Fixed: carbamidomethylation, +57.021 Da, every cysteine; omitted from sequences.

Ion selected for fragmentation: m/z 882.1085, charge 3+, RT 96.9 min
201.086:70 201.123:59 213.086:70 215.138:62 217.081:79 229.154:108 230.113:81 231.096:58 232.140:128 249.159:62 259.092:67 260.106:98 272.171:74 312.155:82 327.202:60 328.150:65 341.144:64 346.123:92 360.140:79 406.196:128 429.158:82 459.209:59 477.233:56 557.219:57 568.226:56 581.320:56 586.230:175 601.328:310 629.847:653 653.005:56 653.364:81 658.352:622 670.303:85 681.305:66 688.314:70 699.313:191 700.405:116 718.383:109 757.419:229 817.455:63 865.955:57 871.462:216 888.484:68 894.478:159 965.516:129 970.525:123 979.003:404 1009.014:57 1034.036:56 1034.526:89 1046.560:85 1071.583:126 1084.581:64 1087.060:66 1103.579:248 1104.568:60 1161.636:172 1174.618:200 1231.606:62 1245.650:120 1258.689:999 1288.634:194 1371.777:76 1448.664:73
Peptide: ISEETQPETEELPPVAHGVPITDR
Conf.: confident
Modifications: none
Formula: C114H182N30O42
Matched intensity: 54%
Protein match: Protein IMPACT (Impact, O55091)
Location: 158-181
Species: Mus musculus
Neutral mass: 2643.304 Da
Residues the ladder does not order: I1-S2, T5-Q6, P7-E8, T9-E11, P14-V15, P20-R24
Peak annotations: 1258.689 (y12+) | 629.847 (y12++) | 979.003 (y18++) | 601.328 (y5+) | 757.419 (y7+) | 699.313 (int(PETEEL)) | 1161.636 (y11+) | 894.478 (y8+) | 965.516 (y9+) | 700.405 (y6+) | 346.123 (int(SEE)) | 1034.526 (y19-NH3++) | 670.303 (b6-H2O+) | 312.155 (b3-H2O+) | 230.113 (int(TQ)) | 360.140 (int(EET)) | 217.081 (int(SE)) | 1371.777 (y13+) | 688.314 (b6+) | 213.086 (int(ET-H2O)) | 259.092 (int(EE)) | 328.150 (int(PET)) | 215.138 (int(IT)) | 201.123 (b2+) | 459.209 (b4+) | 231.096 (int(ET)) | 865.955 (y16++) | 1034.036 (y19-H2O++) | 581.320 (y11++)

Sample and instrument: This sample is of Mus musculus origin. Sample conditions: genotype: wild type. Protein digestion was performed with trypsin. Which instrument and fragmentation? Q Exactive Plus and HCD.